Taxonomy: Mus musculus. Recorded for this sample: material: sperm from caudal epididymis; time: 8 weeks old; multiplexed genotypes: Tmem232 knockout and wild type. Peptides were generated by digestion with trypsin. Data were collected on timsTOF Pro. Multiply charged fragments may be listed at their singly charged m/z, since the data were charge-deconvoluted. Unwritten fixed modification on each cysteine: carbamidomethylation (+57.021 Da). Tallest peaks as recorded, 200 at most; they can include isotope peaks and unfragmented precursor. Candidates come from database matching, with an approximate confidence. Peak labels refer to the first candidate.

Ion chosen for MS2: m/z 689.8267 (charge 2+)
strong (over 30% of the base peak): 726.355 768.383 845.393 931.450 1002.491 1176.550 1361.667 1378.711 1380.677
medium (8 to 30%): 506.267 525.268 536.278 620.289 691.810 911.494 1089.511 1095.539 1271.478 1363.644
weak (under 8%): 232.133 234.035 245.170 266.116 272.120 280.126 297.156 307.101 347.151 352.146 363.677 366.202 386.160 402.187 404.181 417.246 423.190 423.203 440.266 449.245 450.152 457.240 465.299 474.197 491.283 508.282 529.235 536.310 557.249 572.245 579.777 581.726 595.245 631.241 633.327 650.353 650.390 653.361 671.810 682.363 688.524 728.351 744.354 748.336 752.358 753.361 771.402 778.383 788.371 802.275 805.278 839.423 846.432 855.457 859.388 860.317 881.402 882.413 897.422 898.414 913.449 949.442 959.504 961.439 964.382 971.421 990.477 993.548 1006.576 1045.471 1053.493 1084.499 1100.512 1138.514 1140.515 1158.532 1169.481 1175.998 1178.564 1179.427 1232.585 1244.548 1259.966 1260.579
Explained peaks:
| m/z | ion |
|---|---|
| 272.12 | b3-H2O |
| 417.25 | y3 |
| 579.78 | y10-H2O^2+ |
| 768.38 | y6 |
| 913.45 | y7-H2O |
| 931.45 | y7 |
| 1002.49 | y8 |
| 1089.51 | y9 |
| 1158.53 | y10-H2O |
| 1176.55 | y10 |
| 1260.58 | y11-NH3 |
Interpretation: TTSSAYSYTLER
Estimated probability: 99%
PTMs: none; Formula: C59H91N15O23; Error: -1.7 ppm; Explained intensity: 24%; Cleavages seen: 6 of 11; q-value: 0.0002; From protein: Pyruvate dehydrogenase phosphatase regulatory subunit, mitochondrial (Pdpr, Q7TSQ8); Location: 798-809; Protein's organism: Mus musculus; Precursor neutral mass: 1377.639 Da